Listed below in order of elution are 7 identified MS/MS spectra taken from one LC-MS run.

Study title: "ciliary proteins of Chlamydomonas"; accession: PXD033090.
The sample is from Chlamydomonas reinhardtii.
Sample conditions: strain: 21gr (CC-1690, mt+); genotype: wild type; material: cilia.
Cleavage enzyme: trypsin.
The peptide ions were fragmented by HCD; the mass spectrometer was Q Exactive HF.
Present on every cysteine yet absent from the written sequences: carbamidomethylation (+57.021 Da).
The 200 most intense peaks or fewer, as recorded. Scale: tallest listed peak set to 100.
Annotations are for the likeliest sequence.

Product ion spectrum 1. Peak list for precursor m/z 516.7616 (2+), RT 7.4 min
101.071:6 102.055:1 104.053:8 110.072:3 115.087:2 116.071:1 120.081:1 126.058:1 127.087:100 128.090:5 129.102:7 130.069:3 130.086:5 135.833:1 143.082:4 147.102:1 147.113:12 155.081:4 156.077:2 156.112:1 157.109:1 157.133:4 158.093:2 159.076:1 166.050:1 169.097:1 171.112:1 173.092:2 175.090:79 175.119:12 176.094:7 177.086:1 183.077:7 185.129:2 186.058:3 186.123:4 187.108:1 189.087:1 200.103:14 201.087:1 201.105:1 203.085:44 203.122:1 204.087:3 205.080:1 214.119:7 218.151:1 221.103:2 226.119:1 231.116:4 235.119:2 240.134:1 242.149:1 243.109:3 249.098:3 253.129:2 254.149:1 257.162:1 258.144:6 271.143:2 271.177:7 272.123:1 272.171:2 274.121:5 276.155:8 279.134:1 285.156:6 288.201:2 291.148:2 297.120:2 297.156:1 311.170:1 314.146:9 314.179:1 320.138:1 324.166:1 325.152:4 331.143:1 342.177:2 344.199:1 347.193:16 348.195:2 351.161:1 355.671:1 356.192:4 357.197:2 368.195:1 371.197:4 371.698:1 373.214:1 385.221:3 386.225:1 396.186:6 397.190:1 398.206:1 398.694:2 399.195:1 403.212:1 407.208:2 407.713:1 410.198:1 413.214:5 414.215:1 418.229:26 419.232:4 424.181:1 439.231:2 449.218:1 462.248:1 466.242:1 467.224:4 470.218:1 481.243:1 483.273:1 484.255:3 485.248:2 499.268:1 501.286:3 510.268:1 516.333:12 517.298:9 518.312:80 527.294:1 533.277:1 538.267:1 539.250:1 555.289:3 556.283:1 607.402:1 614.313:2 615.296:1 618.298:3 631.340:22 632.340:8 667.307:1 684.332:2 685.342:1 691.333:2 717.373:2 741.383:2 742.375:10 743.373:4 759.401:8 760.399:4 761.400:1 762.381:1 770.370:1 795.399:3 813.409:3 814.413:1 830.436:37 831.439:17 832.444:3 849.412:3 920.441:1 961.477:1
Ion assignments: a2 at 175.090 | b2 at 203.085 | y8 at 830.436 | y4 at 418.229 | y6 at 631.340 | y8 isotope at 831.439 | y3 at 347.193 | internal AQ at 200.103 | y1 at 147.113 | y7-NH3 at 742.375 | internal AQN at 314.146 | y7 at 759.401 | immonium M at 104.053 | y6 isotope at 632.340 | y2 at 276.155 | y1-H2O at 129.102 | internal NV at 214.119 | internal AE-H2O at 183.077 | a2 isotope at 176.094 | y2-H2O at 258.144 | internal NVA at 285.156 | immonium Q at 101.071 | y1-NH3 at 130.086 | internal AQNV at 413.214 | b3 at 274.121 | y7 isotope at 760.399 | y7-H2O^2 at 371.197 | internal NV-CO at 186.123 | internal NVAA at 356.192 | y7-NH3 isotope at 743.373 | internal AA at 143.082 | y4 isotope at 419.232 | y8 2nd isotope at 832.444 | internal QN at 243.109 | b2 isotope at 204.087 | y8-NH3 at 813.409 | internal QNV at 342.177 | y3 isotope at 348.195 | y6-NH3 at 614.313 | y7-H2O at 741.383 | y8-NH3^2 at 407.208 | internal AA-CO at 115.087 | internal AE-CO at 173.092 | internal NVAA isotope at 357.197 | internal VAA at 242.149 | y7-H2O^2 isotope at 371.698 | y8-NH3 isotope at 814.413 | internal AE at 201.087 | immonium E at 102.055 | internal VA at 171.112 | y9 at 961.477 | internal MAQ at 331.143 | y8-NH3^2 isotope at 407.713 | internal AAE at 272.123 | b6 at 615.296 | y7 2nd isotope at 761.400 | internal AQ isotope at 201.105 | internal AQNV isotope at 414.215 | y9^2 at 481.243
Plausible peptides:
* AMAQNVAAEK 0.99

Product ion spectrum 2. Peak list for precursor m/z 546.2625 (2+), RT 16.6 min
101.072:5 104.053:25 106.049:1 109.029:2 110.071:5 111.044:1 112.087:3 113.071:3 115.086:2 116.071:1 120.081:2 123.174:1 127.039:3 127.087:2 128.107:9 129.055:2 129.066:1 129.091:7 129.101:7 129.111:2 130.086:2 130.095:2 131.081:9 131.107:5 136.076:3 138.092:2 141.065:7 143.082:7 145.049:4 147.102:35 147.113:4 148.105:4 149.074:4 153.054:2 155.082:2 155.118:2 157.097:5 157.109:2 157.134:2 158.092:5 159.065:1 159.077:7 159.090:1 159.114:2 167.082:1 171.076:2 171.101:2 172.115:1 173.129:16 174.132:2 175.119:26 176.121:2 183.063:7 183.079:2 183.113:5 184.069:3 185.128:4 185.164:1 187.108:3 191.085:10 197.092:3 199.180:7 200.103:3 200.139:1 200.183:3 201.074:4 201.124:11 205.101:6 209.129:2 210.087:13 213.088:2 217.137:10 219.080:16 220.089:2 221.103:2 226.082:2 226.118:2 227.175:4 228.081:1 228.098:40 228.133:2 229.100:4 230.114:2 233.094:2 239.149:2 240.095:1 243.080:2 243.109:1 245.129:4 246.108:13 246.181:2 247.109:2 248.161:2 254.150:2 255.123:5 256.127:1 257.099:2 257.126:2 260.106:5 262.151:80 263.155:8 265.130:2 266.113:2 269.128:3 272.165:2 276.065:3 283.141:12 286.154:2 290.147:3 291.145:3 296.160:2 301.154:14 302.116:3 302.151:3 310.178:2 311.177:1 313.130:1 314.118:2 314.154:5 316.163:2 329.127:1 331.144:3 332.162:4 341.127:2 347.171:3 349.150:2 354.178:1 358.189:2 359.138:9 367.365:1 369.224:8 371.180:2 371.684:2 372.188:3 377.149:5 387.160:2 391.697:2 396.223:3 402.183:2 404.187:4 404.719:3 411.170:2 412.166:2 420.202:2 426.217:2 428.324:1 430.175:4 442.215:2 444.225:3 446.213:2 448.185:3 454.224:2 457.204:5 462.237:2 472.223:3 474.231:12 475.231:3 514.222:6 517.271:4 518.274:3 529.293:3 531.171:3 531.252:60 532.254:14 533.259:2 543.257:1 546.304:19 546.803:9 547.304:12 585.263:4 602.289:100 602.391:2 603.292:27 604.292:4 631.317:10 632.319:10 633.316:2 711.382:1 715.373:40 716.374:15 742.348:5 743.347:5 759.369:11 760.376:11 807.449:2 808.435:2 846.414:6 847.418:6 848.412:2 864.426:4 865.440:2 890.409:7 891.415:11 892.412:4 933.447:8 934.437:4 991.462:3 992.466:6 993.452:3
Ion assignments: y6 at 602.289 | y2 at 262.151 | y5 at 531.252 | y7 at 715.373 | b3-H2O at 228.098 | y6 isotope at 603.292 | y1 at 175.119 | immonium M at 104.053 | internal SM at 219.080 | y7 isotope at 716.374 | y5 isotope at 532.254 | b3 at 246.108 | y4 at 474.231 | internal SM-CO at 191.085 | b4-H2O at 359.138 | a2 at 131.081 | y2 isotope at 263.155 | y9 at 933.447 | b2-H2O at 141.065 | b2 at 159.077 | y8 at 846.414 | y8 isotope at 847.418 | y5-NH3 at 514.222 | y1-NH3 at 158.092 | b4 at 377.149 | internal AG-CO at 101.072 | y4-NH3 at 457.204 | b3-H2O isotope at 229.100 | y6 2nd isotope at 604.292 | internal IA at 185.128 | y6-NH3 at 585.263 | y4 isotope at 475.231 | b5-H2O at 472.223 | immonium R-NH3 at 112.087 | internal IA-CO at 157.134 | y7^2 at 358.189 | internal GP-CO at 127.087 | internal GP at 155.082 | y1-H2O at 157.109 | y5-H2O^2 at 257.126 | b3 isotope at 247.109 | internal AGP at 226.118 | y1 isotope at 176.121 | internal PD at 213.088 | y5 2nd isotope at 533.259 | b6-H2O at 543.257 | internal AG at 129.066
Plausible peptides:
* GTSMIAGPDSR 0.99
Probable second peptide in the scan: VTMQNLNDR, 2+, precursor 545.77. Ions: b2 at 201.124 | y2 at 290.147 | b3 at 332.162 | y3 at 404.187 | y4 at 517.271 | y5 at 631.317 | y6 at 759.369 | y7 at 890.409 | y8 at 991.462

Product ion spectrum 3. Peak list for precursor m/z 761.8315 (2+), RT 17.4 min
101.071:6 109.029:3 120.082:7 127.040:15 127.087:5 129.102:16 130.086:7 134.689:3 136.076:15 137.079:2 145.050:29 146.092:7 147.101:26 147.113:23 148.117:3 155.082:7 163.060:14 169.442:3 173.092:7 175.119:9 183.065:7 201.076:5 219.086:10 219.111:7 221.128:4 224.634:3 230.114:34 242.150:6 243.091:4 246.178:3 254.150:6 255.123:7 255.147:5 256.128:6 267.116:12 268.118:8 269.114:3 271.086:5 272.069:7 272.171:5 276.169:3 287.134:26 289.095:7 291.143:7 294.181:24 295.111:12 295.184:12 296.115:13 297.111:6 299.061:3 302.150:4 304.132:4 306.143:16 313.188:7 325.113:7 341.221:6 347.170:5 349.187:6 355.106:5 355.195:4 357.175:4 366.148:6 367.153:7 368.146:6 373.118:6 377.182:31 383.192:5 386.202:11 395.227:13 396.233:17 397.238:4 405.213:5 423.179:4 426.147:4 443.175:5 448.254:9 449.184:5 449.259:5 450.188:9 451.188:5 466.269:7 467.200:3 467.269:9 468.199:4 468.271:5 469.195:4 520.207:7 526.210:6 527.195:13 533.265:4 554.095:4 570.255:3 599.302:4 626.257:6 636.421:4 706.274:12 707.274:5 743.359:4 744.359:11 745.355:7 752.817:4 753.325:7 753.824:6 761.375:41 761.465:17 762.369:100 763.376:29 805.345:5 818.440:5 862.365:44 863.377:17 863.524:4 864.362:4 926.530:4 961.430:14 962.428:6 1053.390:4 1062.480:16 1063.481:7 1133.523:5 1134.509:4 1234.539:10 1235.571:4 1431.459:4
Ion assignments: y8 at 862.365 | y10 at 1062.480 | y9 at 961.430 | y6 at 706.274 | y1 at 175.119 | b2 at 289.095 | p-NH3^2 at 753.325 | y10 isotope at 1063.481 | b2-NH3 at 272.069 | a1 at 101.071 | p-NH3^2 isotope at 753.824 | b3-NH3 at 373.118 | y9 isotope at 962.428 | b4-H2O at 443.175 | y7 at 805.345 | y2-NH3 at 255.147 | b2-H2O at 271.086 | y11 at 1133.523 | y6 isotope at 707.274 | y2 at 272.171 | p-H2O^2 at 752.817 | y8-NH3^2 at 423.179
Plausible peptides:
* QCTATVGVCGGCPR 0.99

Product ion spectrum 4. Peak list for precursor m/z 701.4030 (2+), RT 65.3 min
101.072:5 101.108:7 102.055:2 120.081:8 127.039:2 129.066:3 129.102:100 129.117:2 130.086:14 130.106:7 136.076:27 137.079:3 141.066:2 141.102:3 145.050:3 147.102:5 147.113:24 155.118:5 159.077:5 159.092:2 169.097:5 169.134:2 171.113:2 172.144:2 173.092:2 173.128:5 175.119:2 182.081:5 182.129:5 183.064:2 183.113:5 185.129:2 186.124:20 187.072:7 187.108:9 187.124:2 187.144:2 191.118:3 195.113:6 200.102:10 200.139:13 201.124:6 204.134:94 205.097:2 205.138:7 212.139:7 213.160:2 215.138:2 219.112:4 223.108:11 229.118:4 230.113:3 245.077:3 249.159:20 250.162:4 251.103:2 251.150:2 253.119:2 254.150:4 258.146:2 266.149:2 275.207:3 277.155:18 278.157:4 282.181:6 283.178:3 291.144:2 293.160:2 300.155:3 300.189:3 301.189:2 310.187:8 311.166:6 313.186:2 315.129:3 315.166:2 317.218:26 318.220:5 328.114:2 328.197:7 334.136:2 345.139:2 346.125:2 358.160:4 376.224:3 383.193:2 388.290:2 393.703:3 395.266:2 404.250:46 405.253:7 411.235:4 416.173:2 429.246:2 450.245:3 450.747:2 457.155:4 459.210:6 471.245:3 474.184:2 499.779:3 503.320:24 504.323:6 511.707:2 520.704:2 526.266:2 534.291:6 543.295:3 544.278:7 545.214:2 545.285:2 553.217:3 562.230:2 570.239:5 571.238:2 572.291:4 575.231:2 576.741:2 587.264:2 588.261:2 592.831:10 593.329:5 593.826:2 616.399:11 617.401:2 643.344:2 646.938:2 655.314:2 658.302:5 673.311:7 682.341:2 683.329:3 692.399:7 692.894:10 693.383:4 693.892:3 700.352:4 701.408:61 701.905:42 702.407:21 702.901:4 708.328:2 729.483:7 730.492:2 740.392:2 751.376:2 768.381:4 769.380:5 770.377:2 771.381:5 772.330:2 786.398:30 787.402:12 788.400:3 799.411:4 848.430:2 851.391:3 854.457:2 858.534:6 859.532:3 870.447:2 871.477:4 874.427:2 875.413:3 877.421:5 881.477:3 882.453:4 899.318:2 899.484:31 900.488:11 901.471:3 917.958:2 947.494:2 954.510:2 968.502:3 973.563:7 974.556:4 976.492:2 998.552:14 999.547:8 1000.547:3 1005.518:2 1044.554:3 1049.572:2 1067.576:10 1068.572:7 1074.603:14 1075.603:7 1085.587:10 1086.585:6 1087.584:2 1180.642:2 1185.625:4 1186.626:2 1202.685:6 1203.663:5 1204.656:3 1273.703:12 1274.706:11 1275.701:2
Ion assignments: y1-H2O at 129.102 | y2 at 204.134 | y4 at 404.250 | b8 at 899.484 | b7 at 786.398 | y3 at 317.218 | y5 at 503.320 | y1 at 147.113 | y2-H2O at 186.124 | y1-NH3 at 130.086 | y10 at 1074.603 | b9 at 998.552 | b2 at 200.139 | b7 isotope at 787.402 | y12 at 1273.703 | y12 isotope at 1274.706 | b8 isotope at 900.488 | y6 at 616.399 | b10-H2O at 1067.576 | b10 at 1085.587 | internal AQ at 200.102 | p-NH3^2 at 692.894 | y11-H2O^2 at 592.831 | y2-NH3 at 187.108 | b9 isotope at 999.547 | b3-H2O at 310.187 | y4 isotope at 405.253 | a1 at 101.108 | b3 at 328.197 | p-H2O^2 at 692.399 | y9 at 973.563 | b5 at 544.278 | b6 at 673.311 | y1-H2O isotope at 130.106 | y10 isotope at 1075.603 | b10-H2O isotope at 1068.572 | y2 isotope at 205.138 | y7 at 729.483 | internal TDEL at 459.210 | b10-H2O^2 at 534.291 | y5 isotope at 504.323 | y8 at 858.534 | internal SI at 201.124 | b10 isotope at 1086.585 | b2-H2O at 182.129 | b2-NH3 at 183.113 | y3 isotope at 318.220 | immonium Q at 101.072 | internal SI-CO at 173.128 | y11-H2O^2 isotope at 593.329 | b7-NH3 at 769.380 | b8-NH3 at 882.453 | internal DEL at 358.160 | b4-H2O at 411.235 | b7-H2O at 768.381 | y8 isotope at 859.532 | internal DE at 245.077 | b8^2 at 450.245 | b7^2 at 393.703 | b9 2nd isotope at 1000.547 | internal QT at 230.113 | b8-H2O at 881.477 | b9^2 at 499.779 | b7 2nd isotope at 788.400 | internal DELI at 471.245 | y3-NH3 at 300.189 | b10^2 at 543.295 | b5-H2O at 526.266 | y12 2nd isotope at 1275.701 | b8^2 isotope at 450.747 | internal QTDE at 474.184 | y6 isotope at 617.401 | b4 at 429.246 | internal IV at 213.160 | internal TDE-H2O at 328.114 | b5 isotope at 545.285 | b10 2nd isotope at 1087.584 | internal SIG at 258.146 | y7 isotope at 730.492 | internal TDE at 346.125 | internal QTD at 345.139 | y11-H2O^2 2nd isotope at 593.826 | internal IG at 171.113 | immonium E at 102.055 | b7-NH3 isotope at 770.377 | a2 at 172.144
Plausible peptides:
* KAQTDELIVSIGK 0.99

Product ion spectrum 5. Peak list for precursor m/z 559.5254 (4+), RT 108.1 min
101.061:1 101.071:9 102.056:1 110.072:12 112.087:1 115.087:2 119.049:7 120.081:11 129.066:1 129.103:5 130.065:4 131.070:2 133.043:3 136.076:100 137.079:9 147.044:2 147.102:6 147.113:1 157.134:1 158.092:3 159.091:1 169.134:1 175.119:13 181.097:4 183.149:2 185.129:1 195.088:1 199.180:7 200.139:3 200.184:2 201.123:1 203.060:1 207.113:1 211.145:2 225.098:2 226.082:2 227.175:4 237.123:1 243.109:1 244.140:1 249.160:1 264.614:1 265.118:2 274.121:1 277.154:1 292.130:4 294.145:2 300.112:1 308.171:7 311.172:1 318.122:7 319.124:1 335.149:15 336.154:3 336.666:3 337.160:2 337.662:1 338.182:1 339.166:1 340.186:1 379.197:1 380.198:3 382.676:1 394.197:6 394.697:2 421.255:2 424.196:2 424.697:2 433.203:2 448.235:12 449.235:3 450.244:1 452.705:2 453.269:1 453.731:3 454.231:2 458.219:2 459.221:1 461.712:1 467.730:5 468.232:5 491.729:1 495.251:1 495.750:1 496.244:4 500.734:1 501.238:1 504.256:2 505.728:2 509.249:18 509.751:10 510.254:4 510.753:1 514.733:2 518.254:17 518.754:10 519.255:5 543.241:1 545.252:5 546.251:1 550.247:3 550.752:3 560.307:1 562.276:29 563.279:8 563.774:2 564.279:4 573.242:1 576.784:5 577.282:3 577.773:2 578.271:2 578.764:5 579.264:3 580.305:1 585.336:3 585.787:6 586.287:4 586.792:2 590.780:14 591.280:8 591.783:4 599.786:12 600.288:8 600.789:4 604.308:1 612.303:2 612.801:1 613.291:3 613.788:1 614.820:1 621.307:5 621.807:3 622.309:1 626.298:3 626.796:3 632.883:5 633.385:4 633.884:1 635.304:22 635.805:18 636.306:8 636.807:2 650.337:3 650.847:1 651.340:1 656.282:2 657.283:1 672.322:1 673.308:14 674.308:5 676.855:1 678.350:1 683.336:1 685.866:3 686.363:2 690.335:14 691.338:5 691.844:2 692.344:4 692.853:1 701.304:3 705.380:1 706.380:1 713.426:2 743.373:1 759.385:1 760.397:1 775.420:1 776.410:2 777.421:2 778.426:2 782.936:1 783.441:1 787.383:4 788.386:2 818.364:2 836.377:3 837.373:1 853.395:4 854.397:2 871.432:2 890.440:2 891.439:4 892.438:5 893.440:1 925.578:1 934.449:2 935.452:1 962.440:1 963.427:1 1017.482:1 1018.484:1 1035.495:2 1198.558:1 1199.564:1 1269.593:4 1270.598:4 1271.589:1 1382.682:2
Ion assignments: immonium Y at 136.076 | y4 at 562.276 | b11^2 at 635.304 | b9-H2O^2 at 509.249 | b11^2 isotope at 635.805 | b9^2 at 518.254 | y2 at 335.149 | b10-H2O^2 at 590.780 | y5-NH3 at 673.308 | y5 at 690.335 | y1 at 175.119 | b10^2 at 599.786 | y3 at 448.235 | immonium H at 110.072 | immonium F at 120.081 | b9-H2O^2 isotope at 509.751 | b9^2 isotope at 518.754 | immonium Q at 101.071 | immonium Y isotope at 137.079 | b10^2 isotope at 600.288 | b11^2 2nd isotope at 636.306 | y4 isotope at 563.279 | b10-H2O^2 isotope at 591.280 | b3 at 308.171 | y2-NH3 at 318.122 | b7^2 at 394.197 | y5 isotope at 691.338 | b8^2 at 467.730 | b8^2 isotope at 468.232 | y5-NH3 isotope at 674.308 | y4-NH3 at 545.252 | internal LYQN at 519.255 | y4 2nd isotope at 564.279 | b11 at 1269.593 | b10-H2O^2 2nd isotope at 591.783 | y5 2nd isotope at 692.344 | b7 at 787.383 | y6 at 853.395 | b9-H2O^2 2nd isotope at 510.254 | internal YQ at 292.130 | b11 isotope at 1270.598 | b10^2 2nd isotope at 600.789 | internal TYA at 336.154 | b11-NH3^2 at 626.796 | y1-NH3 at 158.092 | y6-NH3 at 836.377 | immonium C(cam) at 133.043 | y3 isotope at 449.235 | b11-H2O^2 at 626.298 | b7^2 isotope at 394.697 | internal TY at 265.118 | b4 at 421.255 | b9 at 1035.495 | b7 isotope at 788.386 | y6 isotope at 854.397 | b11^2 3rd isotope at 636.807 | b8 at 934.449 | b12 at 1382.682 | internal QN at 243.109 | internal TY-CO at 237.123 | b10 at 1198.558 | internal LY-CO at 249.160 | b9-H2O at 1017.482 | y4-NH3 isotope at 546.251 | b10 isotope at 1199.564 | immonium R-NH3 at 112.087 | a7 at 759.385 | b9-H2O^2 3rd isotope at 510.753 | b8 isotope at 935.452 | y2-NH3 isotope at 319.124 | b12-NH3^2 at 683.336 | b9-H2O isotope at 1018.484 | internal LY at 277.154 | internal AL at 185.129 | internal AL-CO at 157.134 | internal GH at 195.088 | internal IC at 274.121
Plausible peptides:
* LGHINDHFTYALYQNICR 0.99

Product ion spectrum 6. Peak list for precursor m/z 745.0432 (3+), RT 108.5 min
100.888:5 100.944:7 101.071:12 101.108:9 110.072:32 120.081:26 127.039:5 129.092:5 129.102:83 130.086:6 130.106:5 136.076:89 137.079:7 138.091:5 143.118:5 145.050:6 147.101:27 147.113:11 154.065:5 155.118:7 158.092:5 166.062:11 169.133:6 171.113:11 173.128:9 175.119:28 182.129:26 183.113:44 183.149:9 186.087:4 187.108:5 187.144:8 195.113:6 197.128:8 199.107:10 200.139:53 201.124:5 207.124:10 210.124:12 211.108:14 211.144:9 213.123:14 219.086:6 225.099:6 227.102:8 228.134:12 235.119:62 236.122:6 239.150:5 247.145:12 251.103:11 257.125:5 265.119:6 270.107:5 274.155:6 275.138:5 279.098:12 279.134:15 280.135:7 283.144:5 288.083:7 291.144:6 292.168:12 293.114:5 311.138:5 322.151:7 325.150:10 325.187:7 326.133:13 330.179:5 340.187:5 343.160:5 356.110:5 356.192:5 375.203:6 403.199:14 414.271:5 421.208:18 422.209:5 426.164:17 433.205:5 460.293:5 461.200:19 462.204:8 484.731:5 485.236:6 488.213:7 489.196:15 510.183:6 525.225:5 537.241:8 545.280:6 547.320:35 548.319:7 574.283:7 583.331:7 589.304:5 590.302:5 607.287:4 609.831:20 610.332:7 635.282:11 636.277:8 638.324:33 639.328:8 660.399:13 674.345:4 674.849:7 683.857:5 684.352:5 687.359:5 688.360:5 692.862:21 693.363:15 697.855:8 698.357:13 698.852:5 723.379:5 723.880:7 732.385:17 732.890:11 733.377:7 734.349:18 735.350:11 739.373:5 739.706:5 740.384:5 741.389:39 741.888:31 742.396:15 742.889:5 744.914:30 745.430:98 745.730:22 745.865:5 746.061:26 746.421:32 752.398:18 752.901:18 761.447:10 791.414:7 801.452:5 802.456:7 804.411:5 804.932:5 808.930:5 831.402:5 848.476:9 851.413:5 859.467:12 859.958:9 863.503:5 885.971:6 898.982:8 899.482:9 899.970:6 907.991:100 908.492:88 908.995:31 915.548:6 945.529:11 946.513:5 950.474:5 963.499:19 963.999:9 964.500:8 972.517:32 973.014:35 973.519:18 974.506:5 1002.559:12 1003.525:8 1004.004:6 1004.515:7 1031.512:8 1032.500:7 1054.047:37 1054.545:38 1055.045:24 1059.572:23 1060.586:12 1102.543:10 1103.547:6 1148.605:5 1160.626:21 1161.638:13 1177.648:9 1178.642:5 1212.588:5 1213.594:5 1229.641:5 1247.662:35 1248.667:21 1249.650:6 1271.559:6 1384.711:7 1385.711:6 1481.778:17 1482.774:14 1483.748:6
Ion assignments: immonium Y at 136.076 | a2 at 200.139 | y15^2 at 741.389 | y13 at 1247.662 | y5 at 547.320 | immonium H at 110.072 | y15^2 isotope at 741.888 | y1 at 175.119 | immonium F at 120.081 | y11 at 1059.572 | y12 at 1160.626 | y14^2 at 692.862 | y13 isotope at 1248.667 | b6-H2O at 734.349 | y15 at 1481.778 | y15-H2O^2 at 732.385 | internal DYF at 426.164 | y14^2 isotope at 693.363 | b4-NH3 at 489.196 | y15^2 2nd isotope at 742.396 | y15 isotope at 1482.774 | b2-NH3 at 211.108 | b3-NH3 at 326.133 | y6 at 660.399 | y12 isotope at 1161.638 | y10 at 1002.559 | a1 at 101.071 | b2-H2O at 210.124 | b2 at 228.134 | y15-H2O^2 isotope at 732.890 | y9 at 945.529 | b5-H2O at 635.282 | b6-H2O isotope at 735.350 | b3-H2O at 325.150 | y7 at 761.447 | y8 at 848.476 | b5-NH3 at 636.277 | internal PHSTGG at 537.241 | internal PHS at 322.151 | y5 isotope at 548.319 | y14 at 1384.711 | immonium Y isotope at 137.079 | b4-H2O at 488.213 | b8-NH3^2 at 485.236 | b12-NH3 at 1271.559 | y14 isotope at 1385.711 | y13-H2O at 1229.641 | y1-NH3 at 158.092 | y14-NH3^2 at 684.352 | b7-H2O at 831.402 | y14-H2O^2 at 683.857 | p-NH3^3 at 739.373 | b8-H2O^2 at 484.731 | y3-NH3 at 330.179 | b3 at 343.160 | p-NH3^3 isotope at 739.706 | y4 at 460.293 | b11-H2O^2 at 607.287
Plausible peptides:
* QVDYFVPHSTGGPSTLSLTAR 0.90

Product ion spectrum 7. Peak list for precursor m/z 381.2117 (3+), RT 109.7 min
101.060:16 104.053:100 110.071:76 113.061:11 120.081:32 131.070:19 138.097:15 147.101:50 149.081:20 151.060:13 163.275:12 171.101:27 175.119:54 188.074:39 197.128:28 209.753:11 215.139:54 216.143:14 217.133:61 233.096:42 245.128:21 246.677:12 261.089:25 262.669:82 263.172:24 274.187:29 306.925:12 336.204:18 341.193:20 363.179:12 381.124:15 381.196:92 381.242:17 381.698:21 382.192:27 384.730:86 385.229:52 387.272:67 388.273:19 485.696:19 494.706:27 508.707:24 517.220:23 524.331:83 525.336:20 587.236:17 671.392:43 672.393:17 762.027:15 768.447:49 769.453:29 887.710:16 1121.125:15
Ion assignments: immonium M at 104.053 | y6^2 at 384.730 | y4 at 524.331 | y4^2 at 262.669 | immonium H at 110.071 | y3 at 387.272 | internal PF-CO at 217.133 | y1 at 175.119 | y6^2 isotope at 385.229 | y6 at 768.447 | y5 at 671.392 | a2 at 233.096 | immonium F at 120.081 | y6 isotope at 769.453 | y2 at 274.187 | b2 at 261.089 | y4^2 isotope at 263.172 | internal PF at 245.128 | y4 isotope at 525.336 | y3 isotope at 388.273 | y5^2 at 336.204 | y5 isotope at 672.393
Plausible peptides:
* MELPFHLVR 0.99